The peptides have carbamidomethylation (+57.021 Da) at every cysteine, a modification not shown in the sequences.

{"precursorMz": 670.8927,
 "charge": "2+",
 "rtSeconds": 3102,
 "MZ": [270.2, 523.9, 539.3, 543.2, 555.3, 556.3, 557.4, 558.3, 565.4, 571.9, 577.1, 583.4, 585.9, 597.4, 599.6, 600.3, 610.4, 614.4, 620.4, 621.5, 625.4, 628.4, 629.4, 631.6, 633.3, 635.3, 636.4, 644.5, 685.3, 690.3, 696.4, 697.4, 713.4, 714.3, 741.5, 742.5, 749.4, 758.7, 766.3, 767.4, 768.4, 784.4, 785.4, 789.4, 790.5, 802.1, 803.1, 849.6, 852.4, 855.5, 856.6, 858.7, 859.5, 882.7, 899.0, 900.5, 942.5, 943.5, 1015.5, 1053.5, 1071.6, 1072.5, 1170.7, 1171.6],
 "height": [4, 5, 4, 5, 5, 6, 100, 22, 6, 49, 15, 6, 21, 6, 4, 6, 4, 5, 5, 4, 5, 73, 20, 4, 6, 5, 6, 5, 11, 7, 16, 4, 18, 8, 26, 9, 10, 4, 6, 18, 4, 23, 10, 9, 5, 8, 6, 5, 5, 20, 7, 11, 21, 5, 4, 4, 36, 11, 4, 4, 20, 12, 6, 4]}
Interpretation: VAVESNLAPSLLK (99%)
Calculated monoisotopic mass: 1339.7711 Da | Precursor mass error: -0.2 ppm | Backbone bonds with an ion: 7 of 12 | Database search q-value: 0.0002 | Species: Trypanosoma cruzi | Neutral mass: 1339.771 Da
Labelled peaks: 270.2 b3, 539.3 y5-H2O, 557.4 y5, 558.3 y5 isotope, 577.1 y11-H2O++, 585.9 y11++, 600.3 b6, 610.4 y6-H2O, 628.4 y6, 629.4 y6 isotope, 696.4 b7-NH3, 697.4 b7-NH3 isotope, 713.4 b7, 714.3 b7 isotope, 741.5 y7, 742.5 y7 isotope, 766.3 b8-H2O, 767.4 b8-NH3, 768.4 b8-NH3 isotope, 784.4 b8, 785.4 b8 isotope, 855.5 y8, 856.6 y8 isotope, 942.5 y9, 943.5 y9 isotope, 1071.6 y10, 1072.5 y10 isotope, 1170.7 y11, 1171.6 y11 isotope

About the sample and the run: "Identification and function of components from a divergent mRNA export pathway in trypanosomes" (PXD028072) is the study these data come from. The biological material was derived from Trypanosoma cruzi Dm28c. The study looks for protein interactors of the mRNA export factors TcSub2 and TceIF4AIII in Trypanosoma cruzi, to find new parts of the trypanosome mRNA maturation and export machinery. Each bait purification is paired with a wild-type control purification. Conditions of this sample: strain: Dm28c; genotype: wild type. Protein digestion was performed with trypsin. Spectrometer: LTQ Orbitrap XL ETD. Fragment m/z values are accurate only to about 0.5.